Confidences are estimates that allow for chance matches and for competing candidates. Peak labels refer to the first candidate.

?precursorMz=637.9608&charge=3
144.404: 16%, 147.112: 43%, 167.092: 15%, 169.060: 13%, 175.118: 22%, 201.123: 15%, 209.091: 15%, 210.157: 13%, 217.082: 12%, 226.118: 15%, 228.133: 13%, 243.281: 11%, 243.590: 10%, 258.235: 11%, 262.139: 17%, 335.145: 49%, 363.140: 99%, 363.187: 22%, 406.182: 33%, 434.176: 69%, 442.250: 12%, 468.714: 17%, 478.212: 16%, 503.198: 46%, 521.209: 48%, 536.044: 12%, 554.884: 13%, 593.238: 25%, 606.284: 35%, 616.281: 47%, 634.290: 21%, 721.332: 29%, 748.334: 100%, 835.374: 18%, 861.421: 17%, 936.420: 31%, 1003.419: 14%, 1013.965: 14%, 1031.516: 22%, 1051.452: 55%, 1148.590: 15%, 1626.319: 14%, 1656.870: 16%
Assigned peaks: y1 = 147.112, b2 = 169.060, internal SI = 201.123, internal DT = 217.082, internal IN = 228.133, y2 = 262.139, a4 = 335.145, b4 = 363.140, y3 = 363.187, a5 = 406.182, b5 = 434.176, y8++ = 468.714, y4 = 478.212, b6-H2O = 503.198, b6 = 521.209, y5 = 593.238, b7-H2O = 616.281, b7 = 634.290, y6 = 721.332, b8 = 748.334, y7 = 835.374, b9 = 861.421, y8 = 936.420, y9 = 1051.452
Top hit: AN[-17.0265]GHASINIDTNKDDTDK
Match confidence: leaning
Neutral mass: 1910.861 Da

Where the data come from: Sample origin: Sparus aurata. Recorded for this sample: material: liver; trial: overcrowding; time: 54 days. Cleaved with trypsin. MS used: Q Exactive.